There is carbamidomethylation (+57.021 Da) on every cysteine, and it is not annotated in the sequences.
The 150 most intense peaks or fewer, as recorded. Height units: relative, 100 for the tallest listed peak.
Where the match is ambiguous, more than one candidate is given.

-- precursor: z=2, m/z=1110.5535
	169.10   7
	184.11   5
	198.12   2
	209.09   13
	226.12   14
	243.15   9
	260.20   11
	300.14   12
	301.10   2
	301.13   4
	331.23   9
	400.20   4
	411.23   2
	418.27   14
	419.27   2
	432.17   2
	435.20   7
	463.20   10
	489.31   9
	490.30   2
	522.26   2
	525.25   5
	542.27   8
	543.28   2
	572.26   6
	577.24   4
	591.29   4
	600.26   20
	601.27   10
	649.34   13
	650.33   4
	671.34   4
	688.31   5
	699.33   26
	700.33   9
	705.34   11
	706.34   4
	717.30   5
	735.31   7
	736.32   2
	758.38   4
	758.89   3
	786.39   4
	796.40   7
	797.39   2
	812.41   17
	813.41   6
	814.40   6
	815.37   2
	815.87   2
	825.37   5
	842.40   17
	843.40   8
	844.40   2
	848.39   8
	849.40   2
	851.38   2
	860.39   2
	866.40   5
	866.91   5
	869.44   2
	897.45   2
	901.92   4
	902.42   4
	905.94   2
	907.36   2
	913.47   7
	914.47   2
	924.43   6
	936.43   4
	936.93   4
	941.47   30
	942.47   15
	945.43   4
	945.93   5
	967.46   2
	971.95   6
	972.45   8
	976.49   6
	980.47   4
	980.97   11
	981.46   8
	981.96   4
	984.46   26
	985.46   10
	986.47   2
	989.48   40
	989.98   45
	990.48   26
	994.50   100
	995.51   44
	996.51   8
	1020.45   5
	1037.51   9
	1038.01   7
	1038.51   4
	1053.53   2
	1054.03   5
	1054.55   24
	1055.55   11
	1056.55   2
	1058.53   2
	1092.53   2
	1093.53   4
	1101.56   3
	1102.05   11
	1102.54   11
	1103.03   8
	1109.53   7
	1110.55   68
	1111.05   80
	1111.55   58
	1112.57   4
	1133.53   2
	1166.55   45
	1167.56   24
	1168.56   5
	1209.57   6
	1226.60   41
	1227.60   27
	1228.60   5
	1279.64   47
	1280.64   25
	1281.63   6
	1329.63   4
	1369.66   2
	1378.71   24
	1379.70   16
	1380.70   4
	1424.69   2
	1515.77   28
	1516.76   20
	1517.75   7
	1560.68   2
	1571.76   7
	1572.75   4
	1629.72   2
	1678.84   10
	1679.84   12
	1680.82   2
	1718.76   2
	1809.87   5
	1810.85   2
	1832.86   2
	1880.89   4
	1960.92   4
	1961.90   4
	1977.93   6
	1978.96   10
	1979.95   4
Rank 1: NKPAMYHVIGDPTFCASAIK - 99%
Chemical formula: C99H154N26O28S2
Theoretical neutral mass: 2219.0867 Da
Explained intensity: 84%
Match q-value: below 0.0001
Source protein: Branched-chain amino acid ABC transporter, amino acid-binding protein (FRAAL3527, Q0RJZ0)
Protein positions: 266-285
Residues the ladder does not order: G10-D11
Assigned peaks:
mz,ion
169.10,internal PA
226.12,b2-NH3
243.15,b2
260.20,y2
300.14,internal PAM
301.13,internal YH
331.23,y3
400.20,internal YHV
411.23,b4
418.27,y4
419.27,y4 iso1
432.17,internal MYH
463.20,internal PAMY
489.31,y5
525.25,b5-NH3
542.27,b5
543.28,b5 iso1
577.24,internal PTFCA
600.26,internal PAMYH
601.27,internal PAMYH iso1
649.34,y6
688.31,b6-NH3
699.33,internal PAMYHV
700.33,internal PAMYHV iso1
705.34,b6
706.34,b6 iso1
758.38,y14^2+
786.39,b14^2+
796.40,y7
814.40,a7
825.37,b7-NH3
842.40,b7
843.40,b7 iso1
844.40,b7 iso2
866.40,b15^2+
866.91,b15^2+ iso1
897.45,y8
901.92,b16^2+
902.42,b16^2+ iso1
924.43,b8-NH3
936.43,b17-H2O^2+
936.93,b17-H2O^2+ iso1
941.47,b8
942.47,b8 iso1
945.43,b17^2+
945.93,b17^2+ iso1
971.95,b18-H2O^2+
972.45,b18-NH3^2+
976.49,y9-H2O
980.47,y18-H2O^2+
980.97,b18^2+
981.46,b18^2+ iso1
981.96,b18^2+ iso2
989.48,y18^2+
989.98,y18^2+ iso1
990.48,y18^2+ iso2
994.50,y9
995.51,y9 iso1
996.51,y9 iso2
1037.51,b19^2+
1038.01,b19^2+ iso1
1038.51,b19^2+ iso2
1053.53,y19^2+
1054.55,b9
1055.55,b9 iso1
1056.55,b9 iso2
1101.56,prec-H2O^2+
1102.05,prec-NH3^2+
1102.54,prec-NH3^2+ iso1
1110.55,prec^2+
1111.05,prec^2+ iso1
1111.55,prec^2+ iso2
1166.55,y11
1167.56,y11 iso1
1168.56,y11 iso2
1209.57,b11-NH3
1226.60,b11
1227.60,b11 iso1
1228.60,b11 iso2
1279.64,y12
1280.64,y12 iso1
1281.63,y12 iso2
1378.71,y13
1379.70,y13 iso1
1380.70,y13 iso2
1424.69,b13
1515.77,y14
1516.76,y14 iso1
1571.76,b14
1678.84,y15
1679.84,y15 iso1
1809.87,y16
1880.89,y17
1960.92,b18
1977.93,y18

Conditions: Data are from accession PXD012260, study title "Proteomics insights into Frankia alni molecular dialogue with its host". Sample organism: Frankia alni ACN14a. Conditions of this sample: strain: ACN14a. Peptides were generated by digestion with trypsin. Run on Q Exactive.